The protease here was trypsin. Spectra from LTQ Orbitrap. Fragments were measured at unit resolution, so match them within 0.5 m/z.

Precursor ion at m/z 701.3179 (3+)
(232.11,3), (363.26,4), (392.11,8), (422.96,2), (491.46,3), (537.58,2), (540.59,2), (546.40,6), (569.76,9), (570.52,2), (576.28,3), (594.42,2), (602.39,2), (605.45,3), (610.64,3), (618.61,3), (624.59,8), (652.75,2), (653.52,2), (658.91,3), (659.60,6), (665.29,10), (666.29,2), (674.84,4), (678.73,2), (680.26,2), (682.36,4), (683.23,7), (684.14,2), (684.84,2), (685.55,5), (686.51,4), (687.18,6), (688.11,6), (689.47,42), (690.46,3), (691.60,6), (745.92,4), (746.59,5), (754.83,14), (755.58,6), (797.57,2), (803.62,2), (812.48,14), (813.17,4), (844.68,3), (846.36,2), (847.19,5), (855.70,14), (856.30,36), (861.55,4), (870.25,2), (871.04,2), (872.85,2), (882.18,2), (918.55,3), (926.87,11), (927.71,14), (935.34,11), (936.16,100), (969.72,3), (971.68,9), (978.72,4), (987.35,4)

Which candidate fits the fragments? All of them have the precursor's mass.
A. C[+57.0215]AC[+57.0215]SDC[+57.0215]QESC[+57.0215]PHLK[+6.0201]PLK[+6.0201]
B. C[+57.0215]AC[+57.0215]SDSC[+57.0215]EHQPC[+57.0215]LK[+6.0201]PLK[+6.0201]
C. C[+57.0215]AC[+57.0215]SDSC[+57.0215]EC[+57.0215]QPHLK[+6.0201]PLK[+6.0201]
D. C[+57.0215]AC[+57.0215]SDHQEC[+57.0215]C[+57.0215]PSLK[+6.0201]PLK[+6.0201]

Final answer: A, C[+57.0215]AC[+57.0215]SDC[+57.0215]QESC[+57.0215]PHLK[+6.0201]PLK[+6.0201].

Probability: 0.99
Fragment matches:
| m/z | ion |
|---|---|
| 232.11 | b2 |
| 363.26 | y3 |
| 392.11 | b3 |
| 546.40 | y9^2 |
| 624.59 | y15^3 |
| 674.84 | y11^2 |
| 754.83 | y12^2 |
| 812.48 | y13^2 |
| 844.68 | y7 |
| 856.30 | y14^2 |
| 926.87 | y15-H2O^2 |
| 936.16 | y15^2 |
| 971.68 | y16^2 |